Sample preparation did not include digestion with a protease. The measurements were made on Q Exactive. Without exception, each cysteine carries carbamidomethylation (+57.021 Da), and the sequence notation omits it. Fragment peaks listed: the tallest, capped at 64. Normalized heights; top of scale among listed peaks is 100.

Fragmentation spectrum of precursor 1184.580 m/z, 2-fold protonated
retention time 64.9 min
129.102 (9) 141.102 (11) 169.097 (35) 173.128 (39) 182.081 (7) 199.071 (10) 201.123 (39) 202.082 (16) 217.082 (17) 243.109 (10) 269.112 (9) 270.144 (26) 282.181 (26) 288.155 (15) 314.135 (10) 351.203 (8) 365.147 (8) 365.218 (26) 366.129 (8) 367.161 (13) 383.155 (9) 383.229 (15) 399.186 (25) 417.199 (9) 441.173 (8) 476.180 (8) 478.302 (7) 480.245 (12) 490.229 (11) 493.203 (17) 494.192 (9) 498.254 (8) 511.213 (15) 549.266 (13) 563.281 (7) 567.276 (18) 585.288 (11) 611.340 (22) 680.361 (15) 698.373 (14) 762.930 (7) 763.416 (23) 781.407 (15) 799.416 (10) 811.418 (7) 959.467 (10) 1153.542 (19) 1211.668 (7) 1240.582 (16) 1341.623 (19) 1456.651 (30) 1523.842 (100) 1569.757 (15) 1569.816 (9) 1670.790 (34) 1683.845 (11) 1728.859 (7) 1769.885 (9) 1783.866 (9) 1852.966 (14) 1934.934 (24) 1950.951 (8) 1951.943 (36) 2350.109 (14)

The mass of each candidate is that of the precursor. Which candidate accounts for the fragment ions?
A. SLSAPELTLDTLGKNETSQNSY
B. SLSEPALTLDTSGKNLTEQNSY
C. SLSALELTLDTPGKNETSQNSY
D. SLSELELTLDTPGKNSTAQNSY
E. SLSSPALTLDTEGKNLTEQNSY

B. b and y ions with a match: 15 for A, 17 for B, 6 for C, 8 for D and 7 for E.

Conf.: confident, 99%
Peaks accounted for:
int PA-28: 141.10
int PA: 169.10
a2: 173.13
y1: 182.08
int SE-18: 199.07
b2: 201.12
int NS: 202.08
int SE: 217.08
int QN: 243.11
y2: 269.11
b3-18: 270.14
int PAL: 282.18
b3: 288.16
int SEP: 314.14
y3-18: 365.15
y3-17: 366.13
y3: 383.16
int PALT: 383.23
b4-18: 399.19
b4: 417.20
y4-18: 493.20
y4-17: 494.19
y4: 511.21
b6-18: 567.28
b6: 585.29
int PALTLD: 611.34
b7-18: 680.36
b7: 698.37
b8-18: 781.41
b8: 799.42
y10: 1153.54
y11: 1240.58
y12: 1341.62
y13: 1456.65
y15: 1670.79
y16: 1783.87
y18-17: 1934.93
y18: 1951.94